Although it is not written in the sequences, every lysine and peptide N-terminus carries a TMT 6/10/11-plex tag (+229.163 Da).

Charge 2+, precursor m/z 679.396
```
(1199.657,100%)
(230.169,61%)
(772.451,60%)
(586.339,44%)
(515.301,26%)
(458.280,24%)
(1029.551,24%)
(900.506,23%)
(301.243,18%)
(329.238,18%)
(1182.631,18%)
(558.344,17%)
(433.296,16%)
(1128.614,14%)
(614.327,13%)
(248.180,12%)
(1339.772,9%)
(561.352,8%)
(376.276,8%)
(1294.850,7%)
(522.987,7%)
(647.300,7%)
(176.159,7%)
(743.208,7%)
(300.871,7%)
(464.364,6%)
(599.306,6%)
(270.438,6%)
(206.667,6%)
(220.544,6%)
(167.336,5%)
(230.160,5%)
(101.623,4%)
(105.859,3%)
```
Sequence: VEGAPNQGK, 99%
Formula: C53[13C]8H102N14[15N]2O18; Monoisotopic mass: 1356.7767 Da; Intensity explained: 58%; Bond coverage: 7 of 8; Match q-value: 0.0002; From protein: Ribosome-binding protein 1 (RRBP1, Q28298); Residues: 462-470; Measured neutral mass: 1356.777 Da; Order not fixed by the main ion series: P5-N6
Fragment annotation:
m/z 230.169: tag ion
m/z 301.243: a1
m/z 329.238: b1
m/z 376.276: y1
m/z 433.296: y2
m/z 458.280: b2
m/z 515.301: b3
m/z 558.344: a4
m/z 561.352: y3
m/z 586.339: b4
m/z 772.451: y5
m/z 900.506: y7
m/z 1029.551: y8

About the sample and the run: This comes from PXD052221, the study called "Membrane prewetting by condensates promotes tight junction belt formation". Taxonomy: Canis lupus familiaris. The sample: strain: MDCK-II. Cleaved with trypsin. Instrument for these spectra: Orbitrap Fusion Lumos.